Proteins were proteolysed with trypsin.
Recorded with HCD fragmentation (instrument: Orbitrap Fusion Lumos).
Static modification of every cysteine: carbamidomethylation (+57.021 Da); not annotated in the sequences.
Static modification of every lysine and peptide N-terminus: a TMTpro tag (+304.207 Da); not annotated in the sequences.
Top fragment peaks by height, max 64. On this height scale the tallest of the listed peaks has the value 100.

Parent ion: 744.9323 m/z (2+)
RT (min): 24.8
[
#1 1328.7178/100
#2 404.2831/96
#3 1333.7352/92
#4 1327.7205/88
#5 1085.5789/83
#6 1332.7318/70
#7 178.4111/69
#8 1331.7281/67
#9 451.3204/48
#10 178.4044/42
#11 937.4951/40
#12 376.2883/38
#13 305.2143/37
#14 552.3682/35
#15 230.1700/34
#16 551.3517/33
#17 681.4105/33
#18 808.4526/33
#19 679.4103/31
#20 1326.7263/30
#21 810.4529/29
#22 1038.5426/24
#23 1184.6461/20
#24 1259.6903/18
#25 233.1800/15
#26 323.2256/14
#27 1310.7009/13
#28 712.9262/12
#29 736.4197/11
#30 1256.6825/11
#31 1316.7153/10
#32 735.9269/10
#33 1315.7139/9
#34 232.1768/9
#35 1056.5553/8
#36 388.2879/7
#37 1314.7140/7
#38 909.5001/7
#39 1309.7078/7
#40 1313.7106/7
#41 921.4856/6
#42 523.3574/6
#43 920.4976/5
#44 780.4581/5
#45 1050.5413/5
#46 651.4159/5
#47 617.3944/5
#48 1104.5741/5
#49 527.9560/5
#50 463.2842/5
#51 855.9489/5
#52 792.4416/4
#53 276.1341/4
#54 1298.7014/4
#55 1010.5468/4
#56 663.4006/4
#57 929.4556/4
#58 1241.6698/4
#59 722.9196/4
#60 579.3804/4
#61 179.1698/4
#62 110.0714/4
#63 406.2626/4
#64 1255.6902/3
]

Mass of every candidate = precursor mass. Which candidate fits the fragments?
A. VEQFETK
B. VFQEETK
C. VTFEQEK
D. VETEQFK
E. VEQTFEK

B: VFQEETK. The b and y ions that match come to 8 for A, 11 for B, 5 for C, 4 for D and 5 for E.

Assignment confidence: 99%
Ions assigned:
whole tag	305.2143
a1	376.2883
b1	404.2831
y1	451.3204
a2	523.3574
b2	551.3517
y2	552.3682
a3	651.4159
y3-H2O	663.4006
b3	679.4103
y3	681.4105
p-H2O++	735.9269
p-NH3++	736.4197
a4	780.4581
y4-H2O	792.4416
b4	808.4526
y4	810.4529
a5	909.5001
y5-H2O	920.4976
y5-NH3	921.4856
b5	937.4951
a6	1010.5468
b6	1038.5426
y6	1085.5789